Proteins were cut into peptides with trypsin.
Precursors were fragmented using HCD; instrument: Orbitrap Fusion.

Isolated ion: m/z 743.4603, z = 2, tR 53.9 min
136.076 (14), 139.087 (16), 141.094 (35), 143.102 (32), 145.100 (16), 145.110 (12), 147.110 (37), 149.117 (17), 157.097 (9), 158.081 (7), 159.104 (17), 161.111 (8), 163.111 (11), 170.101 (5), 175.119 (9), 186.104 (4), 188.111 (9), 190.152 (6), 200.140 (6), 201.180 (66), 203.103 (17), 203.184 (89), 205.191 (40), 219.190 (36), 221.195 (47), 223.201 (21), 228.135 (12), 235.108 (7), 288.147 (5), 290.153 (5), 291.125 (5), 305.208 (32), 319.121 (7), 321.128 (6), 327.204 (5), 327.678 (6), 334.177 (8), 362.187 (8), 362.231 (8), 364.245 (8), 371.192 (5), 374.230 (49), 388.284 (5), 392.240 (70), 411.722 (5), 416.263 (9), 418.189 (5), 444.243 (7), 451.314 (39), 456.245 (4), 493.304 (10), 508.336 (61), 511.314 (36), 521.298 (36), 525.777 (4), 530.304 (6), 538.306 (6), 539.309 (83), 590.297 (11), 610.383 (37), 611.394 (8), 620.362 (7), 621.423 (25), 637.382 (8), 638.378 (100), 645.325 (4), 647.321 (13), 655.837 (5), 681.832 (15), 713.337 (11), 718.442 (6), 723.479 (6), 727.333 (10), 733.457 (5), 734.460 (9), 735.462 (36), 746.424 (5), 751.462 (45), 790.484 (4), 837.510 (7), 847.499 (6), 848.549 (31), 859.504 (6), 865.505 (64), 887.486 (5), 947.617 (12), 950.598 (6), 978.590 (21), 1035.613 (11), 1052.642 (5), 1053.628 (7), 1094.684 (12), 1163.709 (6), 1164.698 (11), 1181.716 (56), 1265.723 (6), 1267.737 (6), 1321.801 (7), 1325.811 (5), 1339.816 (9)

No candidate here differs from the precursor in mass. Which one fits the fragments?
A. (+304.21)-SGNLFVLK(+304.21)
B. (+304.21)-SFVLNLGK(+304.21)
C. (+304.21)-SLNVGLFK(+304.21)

B; (+304.21)-SFVLNLGK(+304.21). How many b and y ions does each candidate match? 4 for A, 14 for B and 5 for C.

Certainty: 0.99
What each peak is: 638.378 b3 | 539.309 b2 | 392.240 b1 | 865.505 b5 | 508.336 y2 | 751.462 b4 | 451.314 y1 | 610.383 a3 | 511.314 a2 | 521.298 b2-H2O | 735.462 y4 | 848.549 y5 | 621.423 y3 | 978.590 b6 | 947.617 y6 | 228.135 int(LN) | 1094.684 y7 | 1035.613 b7 | 734.460 p-H2O²⁺ | 416.263 y5-NH3²⁺ | 364.245 a1 | 620.362 b3-H2O | 837.510 a5 | 200.140 int(LN-CO) | 847.499 b5-H2O | 950.598 a6 | 718.442 y4-NH3 | 733.457 b4-H2O | 327.204 int(VLN)